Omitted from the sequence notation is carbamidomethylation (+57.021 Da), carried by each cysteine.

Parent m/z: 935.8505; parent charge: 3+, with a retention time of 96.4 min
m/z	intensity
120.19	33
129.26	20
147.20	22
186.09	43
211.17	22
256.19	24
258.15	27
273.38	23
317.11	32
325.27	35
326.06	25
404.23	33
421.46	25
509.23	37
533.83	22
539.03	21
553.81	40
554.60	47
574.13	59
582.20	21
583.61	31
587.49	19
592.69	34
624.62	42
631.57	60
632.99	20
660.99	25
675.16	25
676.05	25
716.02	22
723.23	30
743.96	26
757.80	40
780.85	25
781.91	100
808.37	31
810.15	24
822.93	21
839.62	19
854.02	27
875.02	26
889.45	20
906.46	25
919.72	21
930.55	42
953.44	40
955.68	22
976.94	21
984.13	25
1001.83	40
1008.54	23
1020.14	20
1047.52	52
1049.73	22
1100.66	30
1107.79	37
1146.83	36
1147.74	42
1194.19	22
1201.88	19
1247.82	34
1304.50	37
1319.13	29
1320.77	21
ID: VLPLLIHGDAAFAGQGVVAECLGLSGLK [highly likely]
Modifications: only the fixed ones | Formula: C127H209N33O36S | Calculated monoisotopic mass: 2804.5259 Da | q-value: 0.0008 | Order taken from the database: V1-L5, I6-A10, A13-G14, Q15-G16, A19-L24, G26-L27
Explained peaks:
120.19	33	immonium F
129.26	20	unknown
147.20	22	y1
186.09	43	unknown
211.17	22	unknown
256.19	24	unknown
258.15	27	unknown
273.38	23	unknown
317.11	32	y3
325.27	35	unknown
326.06	25	unknown
404.23	33	y4
421.46	25	unknown
509.23	37	unknown
533.83	22	unknown
539.03	21	unknown
553.81	40	unknown
554.60	47	unknown
574.13	59	y6 or y11^2
582.20	21	unknown
583.61	31	unknown
587.49	19	unknown
592.69	34	unknown
624.62	42	b12^2
631.57	60	unknown
632.99	20	unknown
660.99	25	unknown
675.16	25	unknown
676.05	25	unknown
716.02	22	y14^2
723.23	30	unknown
743.96	26	unknown
757.80	40	y23^3
780.85	25	b16^2
781.91	100	unknown
808.37	31	unknown
810.15	24	unknown
822.93	21	unknown
839.62	19	unknown
854.02	27	unknown
875.02	26	unknown
889.45	20	y18^2
906.46	25	b19-H2O^2
919.72	21	unknown
930.55	42	unknown
953.44	40	unknown
955.68	22	unknown
976.94	21	unknown
984.13	25	unknown
1001.83	40	unknown
1008.54	23	unknown
1020.14	20	unknown
1047.52	52	y10
1049.73	22	unknown
1100.66	30	b11
1107.79	37	b22-H2O^2
1146.83	36	y11
1147.74	42	unknown
1194.19	22	unknown
1201.88	19	b24^2
1247.82	34	b12
1304.50	37	unknown
1319.13	29	unknown
1320.77	21	unknown

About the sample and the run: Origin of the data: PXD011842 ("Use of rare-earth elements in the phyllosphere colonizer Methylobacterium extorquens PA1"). The sample was taken from Methylorubrum extorquens PA1. Recorded for this sample: strain: PA1; material: bacterial cells. Enzymatic digestion was performed using trypsin. Instrument used: Orbitrap Fusion. Fragmentation used: HCD. Fragment m/z values are accurate only to about 0.5.